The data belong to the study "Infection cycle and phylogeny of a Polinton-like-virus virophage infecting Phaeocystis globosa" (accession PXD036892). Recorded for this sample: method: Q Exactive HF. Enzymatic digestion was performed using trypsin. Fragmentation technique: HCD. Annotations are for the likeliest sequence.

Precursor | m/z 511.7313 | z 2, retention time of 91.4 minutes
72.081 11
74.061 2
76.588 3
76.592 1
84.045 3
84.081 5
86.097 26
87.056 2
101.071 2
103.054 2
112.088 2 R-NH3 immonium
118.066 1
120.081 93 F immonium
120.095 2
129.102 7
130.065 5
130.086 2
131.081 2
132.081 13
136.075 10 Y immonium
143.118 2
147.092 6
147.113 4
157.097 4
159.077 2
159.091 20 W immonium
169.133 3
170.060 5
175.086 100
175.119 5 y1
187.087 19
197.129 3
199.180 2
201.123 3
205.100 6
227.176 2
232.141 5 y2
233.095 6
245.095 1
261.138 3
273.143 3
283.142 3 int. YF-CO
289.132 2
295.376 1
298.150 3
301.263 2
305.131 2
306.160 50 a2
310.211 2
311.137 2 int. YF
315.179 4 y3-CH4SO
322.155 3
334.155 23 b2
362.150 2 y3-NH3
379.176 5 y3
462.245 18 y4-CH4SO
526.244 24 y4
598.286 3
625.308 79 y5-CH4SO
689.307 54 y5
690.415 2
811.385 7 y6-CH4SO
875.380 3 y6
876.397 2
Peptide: FWYFM[+15.9949]GR (0.99)
Monoisotopic mass: 1021.4480 Da | Mass error: +0.0 ppm | Explained intensity: 59% | Bond coverage: 6 of 6